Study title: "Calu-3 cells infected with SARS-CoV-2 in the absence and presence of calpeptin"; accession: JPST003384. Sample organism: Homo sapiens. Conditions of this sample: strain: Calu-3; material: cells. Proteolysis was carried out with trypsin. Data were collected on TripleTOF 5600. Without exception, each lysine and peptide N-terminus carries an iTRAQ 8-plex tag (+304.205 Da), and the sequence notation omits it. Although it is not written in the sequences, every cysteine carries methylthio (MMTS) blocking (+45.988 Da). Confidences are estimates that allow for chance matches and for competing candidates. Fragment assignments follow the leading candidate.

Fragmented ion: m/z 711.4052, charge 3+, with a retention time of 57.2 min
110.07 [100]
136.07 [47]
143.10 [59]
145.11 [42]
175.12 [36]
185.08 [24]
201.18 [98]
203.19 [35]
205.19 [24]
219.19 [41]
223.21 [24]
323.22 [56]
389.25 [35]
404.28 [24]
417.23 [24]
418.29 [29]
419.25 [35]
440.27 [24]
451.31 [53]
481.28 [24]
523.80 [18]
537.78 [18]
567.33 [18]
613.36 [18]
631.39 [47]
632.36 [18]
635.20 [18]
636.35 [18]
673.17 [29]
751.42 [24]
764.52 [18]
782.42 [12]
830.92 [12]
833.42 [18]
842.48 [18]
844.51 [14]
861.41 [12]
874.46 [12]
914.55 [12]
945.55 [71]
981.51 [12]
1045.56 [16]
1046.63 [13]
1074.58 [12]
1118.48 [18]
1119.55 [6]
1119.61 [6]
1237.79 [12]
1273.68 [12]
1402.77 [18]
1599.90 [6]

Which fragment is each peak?
175.12: y1, 389.25: y3, 417.23: b4++, 613.36: y5-H2O, 631.39: y5, 636.35: b8-NH3++, 751.42: b10++, 844.51: y7, 945.55: y8, 1074.58: b6, 1402.77: b9

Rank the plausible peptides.
QRDEQLLTNVLETLR - near certain

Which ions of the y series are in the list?
y1, y3, y5, y7 and y8.

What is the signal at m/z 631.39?
m/z 631.39 is due to y5, that is, the last 5 residues (LETLR), charge 1+.

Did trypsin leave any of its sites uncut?
1 found, after R2.

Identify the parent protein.
Cleavage and polyadenylation specificity factor subunit 2 (CPSF2, Q9P2I0), residues 214 to 228.